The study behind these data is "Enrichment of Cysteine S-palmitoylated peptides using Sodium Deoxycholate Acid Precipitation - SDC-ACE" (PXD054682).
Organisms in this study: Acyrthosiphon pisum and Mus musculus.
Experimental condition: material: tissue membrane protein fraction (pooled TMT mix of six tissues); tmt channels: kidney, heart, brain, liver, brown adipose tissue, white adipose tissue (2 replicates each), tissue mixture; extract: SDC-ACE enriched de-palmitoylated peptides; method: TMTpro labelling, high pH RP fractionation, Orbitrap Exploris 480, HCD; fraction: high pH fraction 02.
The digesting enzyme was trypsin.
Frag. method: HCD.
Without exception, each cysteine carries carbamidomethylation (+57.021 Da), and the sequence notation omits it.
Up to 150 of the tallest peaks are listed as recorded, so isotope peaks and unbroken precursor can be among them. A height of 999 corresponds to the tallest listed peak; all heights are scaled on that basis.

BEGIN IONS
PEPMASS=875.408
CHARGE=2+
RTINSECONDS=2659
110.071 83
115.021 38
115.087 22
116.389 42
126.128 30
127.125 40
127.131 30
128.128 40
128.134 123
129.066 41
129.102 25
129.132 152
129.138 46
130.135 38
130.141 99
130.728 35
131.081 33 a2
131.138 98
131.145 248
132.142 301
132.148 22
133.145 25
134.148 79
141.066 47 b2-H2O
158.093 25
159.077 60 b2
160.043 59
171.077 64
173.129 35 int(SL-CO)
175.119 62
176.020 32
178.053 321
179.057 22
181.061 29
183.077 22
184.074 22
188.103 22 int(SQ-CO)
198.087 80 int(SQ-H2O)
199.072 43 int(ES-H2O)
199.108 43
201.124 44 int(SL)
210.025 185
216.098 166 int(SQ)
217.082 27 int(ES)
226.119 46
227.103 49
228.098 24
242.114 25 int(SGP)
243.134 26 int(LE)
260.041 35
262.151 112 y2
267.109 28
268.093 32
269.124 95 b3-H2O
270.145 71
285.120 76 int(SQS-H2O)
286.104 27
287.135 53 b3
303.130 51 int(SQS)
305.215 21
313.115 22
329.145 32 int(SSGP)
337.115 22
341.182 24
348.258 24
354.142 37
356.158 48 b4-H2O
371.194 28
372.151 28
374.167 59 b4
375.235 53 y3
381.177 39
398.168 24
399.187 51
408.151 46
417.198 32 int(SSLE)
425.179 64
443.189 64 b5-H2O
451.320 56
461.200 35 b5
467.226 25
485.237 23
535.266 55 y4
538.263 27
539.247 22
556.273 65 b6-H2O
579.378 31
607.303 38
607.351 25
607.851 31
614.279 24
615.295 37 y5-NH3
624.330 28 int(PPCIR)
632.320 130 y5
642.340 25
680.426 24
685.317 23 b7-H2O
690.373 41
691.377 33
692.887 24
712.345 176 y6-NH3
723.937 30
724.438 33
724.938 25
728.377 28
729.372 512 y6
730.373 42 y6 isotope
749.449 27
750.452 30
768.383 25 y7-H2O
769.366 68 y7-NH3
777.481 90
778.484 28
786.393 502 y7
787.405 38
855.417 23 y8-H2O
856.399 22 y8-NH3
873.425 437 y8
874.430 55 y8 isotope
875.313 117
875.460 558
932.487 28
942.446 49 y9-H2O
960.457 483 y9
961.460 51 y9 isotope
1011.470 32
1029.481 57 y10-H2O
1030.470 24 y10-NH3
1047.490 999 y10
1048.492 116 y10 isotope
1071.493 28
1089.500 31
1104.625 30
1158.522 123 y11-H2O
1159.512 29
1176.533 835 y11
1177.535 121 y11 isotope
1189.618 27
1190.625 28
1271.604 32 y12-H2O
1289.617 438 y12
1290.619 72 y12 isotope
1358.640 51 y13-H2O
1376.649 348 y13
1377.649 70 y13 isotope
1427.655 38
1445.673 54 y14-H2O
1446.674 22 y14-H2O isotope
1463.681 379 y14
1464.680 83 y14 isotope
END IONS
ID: ASQSSLESSSGPPCIRS
Match confidence: secure, 99%
Mods: only the fixed ones
Chemical formula: C69H116N22O29S
Taxon: Mus musculus
Precursor neutral mass: 1748.801 Da
Stretches of unproven order: A1-S2, R16-S17